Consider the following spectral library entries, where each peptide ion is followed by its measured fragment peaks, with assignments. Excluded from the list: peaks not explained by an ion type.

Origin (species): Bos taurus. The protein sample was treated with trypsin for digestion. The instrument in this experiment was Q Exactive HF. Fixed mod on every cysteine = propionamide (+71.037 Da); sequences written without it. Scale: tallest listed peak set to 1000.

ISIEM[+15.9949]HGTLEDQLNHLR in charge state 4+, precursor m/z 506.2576
* 173.1285 -> 1000 "a2";
* 175.1194 -> 268 "y1";
* 201.1231 -> 410 "b2";
* 215.1394 -> 91 "internal-TL";
* 243.1337 -> 80 "internal-IE";
* 244.0929 -> 84 "internal-DQ";
* 288.2021 -> 151 "y2";
* 326.6965 -> 56 "y5^2+";
* 330.1632 -> 81 "internal-SIE";
* 382.2159 -> 208 "y6-NH3^2+";
* 390.7300 -> 55 "y6^2+";
* 425.2613 -> 195 "y3";
* 448.2372 -> 95 "y7^2+";
* 478.2490 -> 74 "y12^3+";
* 504.2548 -> 58 "y8-NH3^2+";
* 539.3047 -> 559 "y4";
* 564.2742 -> 89 "b10^2+";
* 569.3047 -> 68 "y9^2+";
* 607.9697 -> 123 "y15^3+";
* 636.9809 -> 243 "y16^3+";
* 639.3315 -> 66 "y11-H2O^2+";
* 648.3363 -> 218 "y11^2+";
* 652.3871 -> 357 "y5";
* 707.8603 -> 56 "y12-H2O^2+";
* 708.3528 -> 88 "y12-NH3^2+";
* 716.8658 -> 285 "y12^2+";
* 758.3862 -> 91 "y13-CH4SO^2+";
* 763.4225 -> 112 "y6-NH3";
* 780.4421 -> 128 "y6";
* 790.3834 -> 91 "y13^2+";
* 822.9028 -> 90 "y14-CH4SO^2+";
* 823.4047 -> 99 "y14-CH4SO^2+ isotope";
* 854.9067 -> 86 "y14^2+";
* 895.4637 -> 179 "y7";
* 1024.5167 -> 160 "y8"
ID confidence: confident

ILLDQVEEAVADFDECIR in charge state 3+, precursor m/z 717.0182
* 171.1123 -> 320 "internal-AV";
* 175.1187 -> 494 "y1";
* 199.1804 -> 292 "a2";
* 227.1750 -> 167 "b2";
* 259.0907 -> 152 "internal-EE";
* 288.2029 -> 181 "y2";
* 357.1766 -> 174 "internal-LDQ";
* 462.2465 -> 263 "y3";
* 472.2043 -> 155 "internal-DQVE";
* 583.3455 -> 158 "b5";
* 591.2903 -> 498 "y4";
* 682.4153 -> 224 "b6";
* 706.3159 -> 676 "y5";
* 811.4425 -> 140 "b7";
* 853.3859 -> 690 "y6";
* 940.4924 -> 229 "b8";
* 968.4057 -> 635 "y7";
* 1011.5288 -> 364 "b9";
* 1039.4506 -> 1000 "y8"
ID confidence: confident

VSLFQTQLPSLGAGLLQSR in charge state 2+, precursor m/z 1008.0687
* 169.0975 -> 28 "b2-H2O";
* 173.1284 -> 30 "internal-SL-CO";
* 175.1191 -> 85 "y1";
* 201.1233 -> 38 "internal-SL";
* 212.1028 -> 48 "internal-QT-H2O";
* 230.1130 -> 33 "internal-QT";
* 233.1644 -> 35 "internal-LF-CO";
* 242.1494 -> 42 "internal-QL";
* 261.1601 -> 27 "internal-LF";
* 262.1509 -> 29 "y2";
* 276.1341 -> 81 "internal-FQ";
* 282.1812 -> 87 "b3-H2O";
* 300.1901 -> 32 "b3";
* 358.1716 -> 31 "internal-QTQ";
* 390.2084 -> 40 "y3";
* 412.2556 -> 24 "internal-GLLQ";
* 476.2506 -> 27 "internal-SLFQ";
* 503.2909 -> 39 "y4";
* 673.4011 -> 47 "y6";
* 676.3642 -> 25 "b6";
* 787.3857 -> 29 "b7-NH3";
* 801.4628 -> 122 "y8";
* 804.4289 -> 35 "b7";
* 899.5013 -> 33 "b8-H2O";
* 900.4904 -> 34 "b8-NH3";
* 914.5421 -> 25 "y9";
* 917.5072 -> 57 "b8";
* 999.5352 -> 26 "precursor-NH3^2+";
* 1001.5773 -> 29 "y10";
* 1098.6268 -> 1000 "y11";
* 1211.7175 -> 192 "y12";
* 1339.7628 -> 129 "y13";
* 1440.8192 -> 152 "y14";
* 1568.8536 -> 39 "y15"
ID confidence: confident

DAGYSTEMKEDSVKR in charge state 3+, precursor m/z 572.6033
* 136.0757 -> 425 "imm Y";
* 159.0768 -> 1000 "a2";
* 175.1189 -> 394 "y1";
* 187.0710 -> 457 "b2";
* 244.0924 -> 282 "b3";
* 611.8037 -> 228 "y10^2+";
* 646.3198 -> 98 "y11-H2O^2+";
* 655.3220 -> 815 "y11^2+";
* 733.3796 -> 246 "y6";
* 736.8536 -> 199 "y12^2+";
* 765.3688 -> 793 "y13^2+";
* 861.4788 -> 151 "y7";
* 992.5209 -> 99 "y8"
ID confidence: confident

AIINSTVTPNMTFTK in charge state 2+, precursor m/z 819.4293
* 129.1021 -> 584 "y1-H2O";
* 130.0858 -> 186 "y1-NH3";
* 147.1131 -> 256 "y1";
* 157.1329 -> 623 "a2";
* 185.1282 -> 575 "b2";
* 201.1222 -> 201 "internal-TV";
* 228.1342 -> 281 "internal-IN";
* 298.2128 -> 220 "b3";
* 838.4131 -> 1000 "y7";
* 939.4551 -> 732 "y8";
* 1038.5153 -> 323 "y9";
* 1139.5669 -> 262 "y10";
* 1226.5911 -> 338 "y11";
* 1340.6459 -> 358 "y12"
ID confidence: confident